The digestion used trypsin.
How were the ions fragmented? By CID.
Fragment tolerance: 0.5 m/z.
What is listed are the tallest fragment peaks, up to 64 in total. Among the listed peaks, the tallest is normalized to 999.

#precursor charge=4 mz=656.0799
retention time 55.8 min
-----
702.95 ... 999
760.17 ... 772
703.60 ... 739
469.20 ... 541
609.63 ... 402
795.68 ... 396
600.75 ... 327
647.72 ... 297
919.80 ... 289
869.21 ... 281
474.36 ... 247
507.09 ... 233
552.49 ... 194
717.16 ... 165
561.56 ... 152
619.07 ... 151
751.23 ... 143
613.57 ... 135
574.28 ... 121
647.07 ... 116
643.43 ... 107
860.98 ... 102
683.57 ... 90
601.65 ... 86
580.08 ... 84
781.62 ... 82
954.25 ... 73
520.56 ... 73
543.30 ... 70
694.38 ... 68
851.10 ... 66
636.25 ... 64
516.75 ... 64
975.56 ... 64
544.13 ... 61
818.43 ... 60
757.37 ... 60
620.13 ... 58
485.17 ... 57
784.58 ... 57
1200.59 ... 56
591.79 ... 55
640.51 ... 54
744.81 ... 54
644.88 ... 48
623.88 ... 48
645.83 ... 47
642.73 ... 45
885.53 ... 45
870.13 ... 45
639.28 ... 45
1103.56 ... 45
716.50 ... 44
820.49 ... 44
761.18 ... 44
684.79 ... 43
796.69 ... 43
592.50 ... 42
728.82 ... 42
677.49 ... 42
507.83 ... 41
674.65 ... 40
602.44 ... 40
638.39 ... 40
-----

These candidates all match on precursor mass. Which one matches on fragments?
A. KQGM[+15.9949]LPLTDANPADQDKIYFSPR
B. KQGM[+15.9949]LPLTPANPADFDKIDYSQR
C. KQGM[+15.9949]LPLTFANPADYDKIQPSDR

KQGM[+15.9949]LPLTFANPADYDKIQPSDR, option C. Matches (b and y ions) = 10 for A, 14 for B and 26 for C.

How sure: 99%
Explained peaks: 469.20 is y12+++ | 474.36 is y4+ | 507.09 is y13+++ | 552.49 is b10++ | 561.56 is y9++ | 574.28 is b5+ | 609.63 is b11++ | 613.57 is y16+++ | 619.07 is y10++ | 643.43 is a6+ | 683.57 is y18+++ | 702.95 is y12++ | 760.17 is y13++ | 784.58 is b7+ | 795.68 is y14++ | 869.21 is y15++ | 885.53 is b8+ | 919.80 is y16++